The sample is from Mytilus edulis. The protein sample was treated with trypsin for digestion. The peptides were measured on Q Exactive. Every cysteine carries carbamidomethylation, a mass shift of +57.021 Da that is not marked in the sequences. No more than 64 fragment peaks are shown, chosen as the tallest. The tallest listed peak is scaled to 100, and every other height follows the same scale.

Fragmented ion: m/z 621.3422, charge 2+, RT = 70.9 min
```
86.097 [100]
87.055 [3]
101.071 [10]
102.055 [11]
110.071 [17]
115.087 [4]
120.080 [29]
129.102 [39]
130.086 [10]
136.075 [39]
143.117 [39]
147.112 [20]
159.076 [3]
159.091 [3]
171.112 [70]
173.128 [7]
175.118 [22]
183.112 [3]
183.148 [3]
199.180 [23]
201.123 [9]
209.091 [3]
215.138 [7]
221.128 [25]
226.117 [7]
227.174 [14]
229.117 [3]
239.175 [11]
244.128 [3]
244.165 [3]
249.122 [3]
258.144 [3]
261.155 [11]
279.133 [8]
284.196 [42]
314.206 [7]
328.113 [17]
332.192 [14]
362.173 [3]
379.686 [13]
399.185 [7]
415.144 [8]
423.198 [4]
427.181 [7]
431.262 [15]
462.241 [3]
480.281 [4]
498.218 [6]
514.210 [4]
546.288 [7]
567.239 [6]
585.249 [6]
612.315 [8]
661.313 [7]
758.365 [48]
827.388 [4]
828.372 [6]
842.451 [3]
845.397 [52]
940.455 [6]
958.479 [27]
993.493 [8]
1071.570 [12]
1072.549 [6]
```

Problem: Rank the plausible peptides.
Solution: AVLLSPDDVANK
Conf.: 99%

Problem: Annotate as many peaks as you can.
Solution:
  86.10 immonium L/I
  171.11 b2+
  845.40 y8+
  758.37 y7+
  284.20 b3+
  143.12 a2+
  129.10 y1-H2O+
  958.48 y9+
  199.18 int(LL-CO)
  147.11 y1+
  328.11 int(PDD)
  431.26 y4+
  227.17 int(LL)
  332.19 y3+
  379.69 y7++
  1071.57 y10+
  261.16 y2+
  130.09 y1-NH3+
  201.12 int(LS)
  415.14 int(SPDD)
  661.31 y6+
  314.21 int(LLS)
  546.29 y5+
  173.13 int(LS-CO)
  427.18 int(PDDV)
  828.37 y8-NH3+
  498.22 int(PDDVA)
  423.20 y8++
  827.39 y8-H2O+
  183.11 int(LS-H2O)
  244.13 y2-NH3+
  87.06 immonium N

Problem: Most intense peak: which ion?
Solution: m/z 86.097 corresponds to immonium L/I, i.e. the immonium ion of leucine or isoleucine.